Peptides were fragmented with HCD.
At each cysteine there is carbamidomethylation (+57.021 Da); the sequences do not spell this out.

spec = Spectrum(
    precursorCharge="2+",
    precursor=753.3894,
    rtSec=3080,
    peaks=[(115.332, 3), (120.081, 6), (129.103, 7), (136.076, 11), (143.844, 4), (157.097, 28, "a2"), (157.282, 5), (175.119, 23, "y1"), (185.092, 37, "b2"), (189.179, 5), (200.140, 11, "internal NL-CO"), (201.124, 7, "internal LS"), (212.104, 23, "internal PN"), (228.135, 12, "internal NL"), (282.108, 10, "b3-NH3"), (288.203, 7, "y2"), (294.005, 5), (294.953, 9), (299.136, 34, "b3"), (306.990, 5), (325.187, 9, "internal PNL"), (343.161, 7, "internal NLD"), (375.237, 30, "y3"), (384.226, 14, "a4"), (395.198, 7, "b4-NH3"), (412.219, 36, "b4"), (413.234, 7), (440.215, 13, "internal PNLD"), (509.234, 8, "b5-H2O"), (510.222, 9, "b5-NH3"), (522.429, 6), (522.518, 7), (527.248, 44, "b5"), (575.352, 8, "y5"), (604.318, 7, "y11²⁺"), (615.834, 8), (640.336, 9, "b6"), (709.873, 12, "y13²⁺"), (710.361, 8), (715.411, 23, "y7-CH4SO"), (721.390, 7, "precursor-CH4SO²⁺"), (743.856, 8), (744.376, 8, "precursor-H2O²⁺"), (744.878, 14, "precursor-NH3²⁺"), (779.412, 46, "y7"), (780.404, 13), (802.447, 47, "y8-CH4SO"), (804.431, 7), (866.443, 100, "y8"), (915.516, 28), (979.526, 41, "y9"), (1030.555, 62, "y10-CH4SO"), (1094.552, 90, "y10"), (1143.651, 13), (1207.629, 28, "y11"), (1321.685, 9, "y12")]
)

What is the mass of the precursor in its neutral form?
With 1.00728 as the proton mass, (m/z − 1.00728) × 2 = 1504.764 Da.

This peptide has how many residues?
14 residues.

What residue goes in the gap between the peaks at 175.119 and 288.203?
Spacing 113.084 -> leucine or isoleucine (L/I), residue mass 113.084.

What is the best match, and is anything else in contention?
SPNLDLSGM[Oxidation]SISIR
Match probability: 0.99

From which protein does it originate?
NHS-like protein 2 (NHSL2, Q5HYW2), residues 778 to 791.

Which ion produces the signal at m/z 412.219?
Ion b4 is the peak at m/z 412.219: the first 4 residues (SPNL), charge 1+.

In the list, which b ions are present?
b2, b3, b4, b5 and b6.

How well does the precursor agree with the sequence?
Theory gives m/z 753.3850; the error is then +5.8 ppm.